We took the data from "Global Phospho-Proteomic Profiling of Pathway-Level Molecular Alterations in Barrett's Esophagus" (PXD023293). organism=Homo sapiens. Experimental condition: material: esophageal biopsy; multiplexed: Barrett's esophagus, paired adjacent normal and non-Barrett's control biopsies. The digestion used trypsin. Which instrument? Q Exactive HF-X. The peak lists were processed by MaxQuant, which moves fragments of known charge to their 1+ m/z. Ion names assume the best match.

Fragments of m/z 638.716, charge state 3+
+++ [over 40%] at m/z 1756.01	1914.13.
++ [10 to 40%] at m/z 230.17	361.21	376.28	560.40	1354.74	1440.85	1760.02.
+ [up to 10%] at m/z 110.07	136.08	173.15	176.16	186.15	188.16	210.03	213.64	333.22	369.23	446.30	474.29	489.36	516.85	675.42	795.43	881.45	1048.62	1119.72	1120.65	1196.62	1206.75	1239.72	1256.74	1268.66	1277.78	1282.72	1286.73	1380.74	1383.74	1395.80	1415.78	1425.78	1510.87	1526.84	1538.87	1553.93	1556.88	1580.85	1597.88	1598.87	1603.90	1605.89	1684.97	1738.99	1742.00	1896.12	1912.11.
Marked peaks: 136.08: immonium Y, 230.17: tag ion, 333.22: a(1), 361.21: b(1), 376.28: y(1), 446.30: a(2), 474.29: b(2), 489.36: y(2), 516.85: y(5) 2+, 560.40: y(3), 675.42: y(4), 795.43: b(5), 1119.72: y(6), 1206.75: y(7), 1239.72: b(7), 1277.78: y(8), 1354.74: b(8), 1425.78: b(9), 1440.85: y(9), 1510.87: a(10), 1538.87: b(10), 1553.93: y(10), 1914.13: precursor
Assignment: (tmt)-MIYASSK(tmt)DAIK(tmt), very strong, 99%
Mods: a TMT 6/10/11-plex tag on the N-terminus, a TMT 6/10/11-plex tag on K7 and a TMT 6/10/11-plex tag on K11; Formula: C78[13C]12H151N16[15N]3O23S; Share of listed intensity explained: 62%; Cleavages seen: 10 of 10; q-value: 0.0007; Neutral mass: 1913.126 Da; Stretches of unproven order: none